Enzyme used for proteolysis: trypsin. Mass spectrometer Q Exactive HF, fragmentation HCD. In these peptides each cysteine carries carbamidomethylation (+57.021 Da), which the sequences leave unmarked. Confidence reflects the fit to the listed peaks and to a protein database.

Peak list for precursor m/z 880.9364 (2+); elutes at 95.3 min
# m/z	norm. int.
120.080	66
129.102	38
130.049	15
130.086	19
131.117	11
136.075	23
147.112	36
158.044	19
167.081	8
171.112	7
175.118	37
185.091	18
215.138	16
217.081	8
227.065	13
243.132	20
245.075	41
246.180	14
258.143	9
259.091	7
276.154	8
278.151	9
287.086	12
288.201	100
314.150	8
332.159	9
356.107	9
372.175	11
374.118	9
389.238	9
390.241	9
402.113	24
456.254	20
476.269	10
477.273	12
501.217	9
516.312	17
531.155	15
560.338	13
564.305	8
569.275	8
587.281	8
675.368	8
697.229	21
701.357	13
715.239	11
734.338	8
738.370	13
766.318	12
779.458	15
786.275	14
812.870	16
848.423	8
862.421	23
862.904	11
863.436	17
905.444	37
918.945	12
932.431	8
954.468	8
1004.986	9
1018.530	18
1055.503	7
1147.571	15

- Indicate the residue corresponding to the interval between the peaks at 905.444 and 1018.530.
  Gap 113.086: leucine or isoleucine (L/I), residue mass 113.084.

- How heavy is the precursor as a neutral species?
  1759.858 Da, calculated as (m/z − 1.00728) × 2.

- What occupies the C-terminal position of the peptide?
  The residue is arginine (R).

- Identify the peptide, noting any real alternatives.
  {"LEEELELGFSASPPSR": "confident"}

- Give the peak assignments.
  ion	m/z
immonium F	120.08
y(1)	175.12
a(2)	215.14
b(2)	243.13
b(3)	372.18
y(4)	456.25
b(4)	501.22
y(7)	701.36
y(8)	848.42
y(9)	905.44
y(10)	1018.53

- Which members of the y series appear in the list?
  y1, y4, y7, y8, y9 and y10.

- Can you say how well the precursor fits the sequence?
  Computed m/z 880.9387, giving -2.6 ppm error.

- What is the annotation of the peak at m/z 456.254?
  m/z 456.254 is assigned as y(4), that is, the last 4 residues (PPSR), charge 1+.

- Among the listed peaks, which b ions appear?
  b2, b3 and b4.